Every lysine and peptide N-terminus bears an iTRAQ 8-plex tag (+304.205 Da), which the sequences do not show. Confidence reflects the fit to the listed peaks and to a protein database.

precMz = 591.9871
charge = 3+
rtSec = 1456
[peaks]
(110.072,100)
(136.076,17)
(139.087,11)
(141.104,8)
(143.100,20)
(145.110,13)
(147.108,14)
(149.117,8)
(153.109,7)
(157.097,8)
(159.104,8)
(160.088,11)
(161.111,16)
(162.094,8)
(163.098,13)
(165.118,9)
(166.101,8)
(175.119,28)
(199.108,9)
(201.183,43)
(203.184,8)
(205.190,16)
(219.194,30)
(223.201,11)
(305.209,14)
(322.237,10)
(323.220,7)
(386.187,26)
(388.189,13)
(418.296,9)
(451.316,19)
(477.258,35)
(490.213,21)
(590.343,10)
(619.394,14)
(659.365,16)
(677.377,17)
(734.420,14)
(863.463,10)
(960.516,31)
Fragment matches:
- 175.12: y1 +R
- 619.39: y5
- 734.42: y6 +D
- 863.46: y7 +E
- 960.52: y8 +P
- 477.26: b2 +GD
- 590.34: b3 +I
- 677.38: b4 +S
- 659.37: b4-H2O
- 110.07: H immonium
Candidate peptides:
#1 GDISHPEDAIFIR, probability 99%
PTMs: only the fixed ones
Elemental formula: C72[13C]7H124N21[15N]O24
Calculated mass: 1772.9364 Da
Error: +1.7 ppm
Intensity explained: 40%
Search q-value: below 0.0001
Protein match: Mitotic checkpoint protein BUB3 (A0A3Q1FJQ6)
Precursor neutral mass: 1772.939 Da
Residues the ladder does not order: G1-D2, A9-I12

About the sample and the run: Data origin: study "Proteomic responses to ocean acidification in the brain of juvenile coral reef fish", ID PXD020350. This sample is of Acanthochromis polyacanthus origin. Sample details: material: whole brain; time: juvenile, 5 weeks old; extract: protein, tryptic peptides, SCX fractionated; mixed channels: control and elevated CO2 (short-term, long-term, inter-generational) for sensitive and tolerant parental phenotypes. Proteins were cut into peptides with trypsin. Instrument of acquisition: Q Exactive HF.